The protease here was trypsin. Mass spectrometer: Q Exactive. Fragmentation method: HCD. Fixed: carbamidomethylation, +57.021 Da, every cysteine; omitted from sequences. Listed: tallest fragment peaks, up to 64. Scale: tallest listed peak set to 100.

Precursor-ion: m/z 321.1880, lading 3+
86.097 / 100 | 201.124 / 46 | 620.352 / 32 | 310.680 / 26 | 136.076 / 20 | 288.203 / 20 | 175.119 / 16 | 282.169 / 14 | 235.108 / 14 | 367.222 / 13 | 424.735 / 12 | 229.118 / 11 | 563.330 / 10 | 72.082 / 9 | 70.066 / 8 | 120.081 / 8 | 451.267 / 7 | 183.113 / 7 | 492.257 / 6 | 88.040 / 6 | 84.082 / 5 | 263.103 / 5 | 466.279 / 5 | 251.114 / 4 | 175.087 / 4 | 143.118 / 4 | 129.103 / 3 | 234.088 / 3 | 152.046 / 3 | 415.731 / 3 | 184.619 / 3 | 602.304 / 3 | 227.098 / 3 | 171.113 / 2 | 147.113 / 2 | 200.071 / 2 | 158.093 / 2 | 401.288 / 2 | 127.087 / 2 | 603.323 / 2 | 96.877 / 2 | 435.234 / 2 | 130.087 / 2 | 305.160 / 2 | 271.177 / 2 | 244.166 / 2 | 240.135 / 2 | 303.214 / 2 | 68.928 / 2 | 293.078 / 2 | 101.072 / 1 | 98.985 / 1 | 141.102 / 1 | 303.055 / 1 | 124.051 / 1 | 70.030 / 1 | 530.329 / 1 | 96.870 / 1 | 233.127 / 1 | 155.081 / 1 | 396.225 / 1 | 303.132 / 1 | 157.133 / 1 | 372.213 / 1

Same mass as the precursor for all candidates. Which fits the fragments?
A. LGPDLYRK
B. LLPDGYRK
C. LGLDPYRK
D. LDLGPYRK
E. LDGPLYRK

D, namely LDLGPYRK. Counting the matched b and y ions gives 6 for A, 4 for B, 8 for C, 10 for D and 6 for E.

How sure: 0.99
Peaks accounted for: Imm-P 70.066, Imm-K-NH3 84.082, Imm-L/I 86.097, Imm-D 88.040, internal GP-CO 127.087, y(1)-H2O 129.103, y(1)-NH3 130.087, Imm-Y 136.076, internal LG-CO 143.118, y(1) 147.113, internal GP 155.081, internal LG 171.113, a(2) 201.124, b(2) 229.118, y(4)++ 282.169, y(2) 303.214, y(5)++ 310.680, y(6)++ 367.222, y(7)-H2O++ 415.731, y(7)++ 424.735, y(3) 466.279, y(4) 563.330, y(5)-NH3 603.323, y(5) 620.352